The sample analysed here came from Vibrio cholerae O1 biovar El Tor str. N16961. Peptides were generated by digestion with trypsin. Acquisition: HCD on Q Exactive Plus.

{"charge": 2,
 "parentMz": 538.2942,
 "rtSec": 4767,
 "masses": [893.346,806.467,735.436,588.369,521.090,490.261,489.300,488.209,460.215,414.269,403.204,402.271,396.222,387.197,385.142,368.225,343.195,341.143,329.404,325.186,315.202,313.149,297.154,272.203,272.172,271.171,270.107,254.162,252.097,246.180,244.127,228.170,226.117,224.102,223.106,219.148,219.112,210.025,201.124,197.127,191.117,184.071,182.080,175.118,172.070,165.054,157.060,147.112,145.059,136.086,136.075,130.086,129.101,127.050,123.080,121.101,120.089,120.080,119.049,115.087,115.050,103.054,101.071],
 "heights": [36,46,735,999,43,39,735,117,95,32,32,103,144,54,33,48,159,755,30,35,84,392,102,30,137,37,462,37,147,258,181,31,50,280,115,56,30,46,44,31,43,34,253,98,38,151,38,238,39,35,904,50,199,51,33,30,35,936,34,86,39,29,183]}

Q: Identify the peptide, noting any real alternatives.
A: (pyro)-QSAAFVSGVVK [0.99]

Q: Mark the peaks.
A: 588.369 (y6), 120.080 (imm. F), 341.143 (b4), 489.300 (y5), 735.436 (y7), 270.107 (b3), 313.149 (a4), 246.180 (y2), 147.112 (y1), 129.101 (y1-18), 101.071 (imm. Q), 244.127 (int(VSG)), 343.195 (int(VSGV)), 252.097 (b3-18), 488.209 (b5), 402.271 (y4), 460.215 (a5), 127.050 (int(SG-18)), 130.086 (y1-17), 226.117 (int(VSG-18)), 368.225 (y7(2+)), 806.467 (y8), 191.117 (int(AF-28)), 145.059 (int(SG)), 228.170 (y2-18), 219.112 (int(AF))